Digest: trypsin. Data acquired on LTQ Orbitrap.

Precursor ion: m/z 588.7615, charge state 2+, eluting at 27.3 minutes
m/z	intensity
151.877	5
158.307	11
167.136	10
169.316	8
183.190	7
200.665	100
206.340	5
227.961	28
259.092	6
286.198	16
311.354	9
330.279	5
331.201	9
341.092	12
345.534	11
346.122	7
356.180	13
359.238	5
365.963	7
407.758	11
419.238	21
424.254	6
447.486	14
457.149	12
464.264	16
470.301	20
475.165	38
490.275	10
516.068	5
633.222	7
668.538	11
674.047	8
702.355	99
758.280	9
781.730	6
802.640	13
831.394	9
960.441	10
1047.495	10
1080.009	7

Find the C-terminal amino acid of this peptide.
It is arginine (R).

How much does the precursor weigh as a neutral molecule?
It is 1175.508 Da, since (m/z − 1.00728) × 2 gives that value.

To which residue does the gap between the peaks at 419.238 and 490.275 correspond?
The two peaks differ by 71.037; this matches alanine (A), residue mass 71.037.

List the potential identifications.
TDEEPDAPFR, 99%

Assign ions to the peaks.
702.36 = y6, 475.17 = b4, 419.24 = y3, 960.44 = y8, 490.28 = y4, 831.39 = y7, 758.28 = b7, 346.12 = b3

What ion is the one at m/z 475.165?
Peak at m/z 475.165, assigned b4: the first 4 residues (TDEE), charge 1+.

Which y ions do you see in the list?
y3, y4, y6, y7 and y8.

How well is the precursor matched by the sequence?
Using the theoretical m/z of 588.7620, one obtains an error of -0.9 ppm.

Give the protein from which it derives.
Transferrin (692564, O97158), residues 98 to 107.